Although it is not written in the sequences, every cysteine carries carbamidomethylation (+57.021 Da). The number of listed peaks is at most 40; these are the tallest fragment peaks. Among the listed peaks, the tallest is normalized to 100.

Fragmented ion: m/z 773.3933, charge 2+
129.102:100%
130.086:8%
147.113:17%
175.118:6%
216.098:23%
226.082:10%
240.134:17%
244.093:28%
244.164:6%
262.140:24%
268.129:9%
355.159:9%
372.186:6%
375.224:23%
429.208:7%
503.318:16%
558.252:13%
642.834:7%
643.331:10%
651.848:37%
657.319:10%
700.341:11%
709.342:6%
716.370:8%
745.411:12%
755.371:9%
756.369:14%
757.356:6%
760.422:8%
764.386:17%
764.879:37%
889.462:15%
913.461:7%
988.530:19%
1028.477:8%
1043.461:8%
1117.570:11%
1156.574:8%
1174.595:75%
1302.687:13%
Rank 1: NEKGEVEQEKLDK (0.99)
Molecular formula: C64H108N18O26; Error: +2.5 ppm; Matched intensity: 84%; Backbone bonds with an ion: 11 of 12; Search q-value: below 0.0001; Protein match: Plasma membrane calcium-transporting ATPase 4 (ATP2B4, P23634); Location: 733-745; Species: Homo sapiens
Peak identities: 129.102 is y1-H2O; 130.086 is y1-NH3; 147.113 is y1; 216.098 is a2; 226.082 is b2-H2O; 244.093 is b2; 262.140 is y2; 355.159 is b3-NH3; 372.186 is b3; 375.224 is y3; 429.208 is b4; 503.318 is y4; 558.252 is b5; 643.331 is y11-NH3²⁺; 651.848 is y11²⁺; 657.319 is b6; 700.341 is b12²⁺; 716.370 is y12²⁺; 760.422 is y6; 764.386 is precursor-H2O²⁺; 764.879 is precursor-NH3²⁺; 889.462 is y7; 988.530 is y8; 1043.461 is b9; 1117.570 is y9; 1156.574 is y10-H2O; 1174.595 is y10; 1302.687 is y11

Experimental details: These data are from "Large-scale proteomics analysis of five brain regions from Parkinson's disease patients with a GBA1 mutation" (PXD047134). This sample is of Homo sapiens origin. Protein digestion was performed with trypsin. For these measurements the instrument was Q Exactive HF and fragmentation was done by HCD.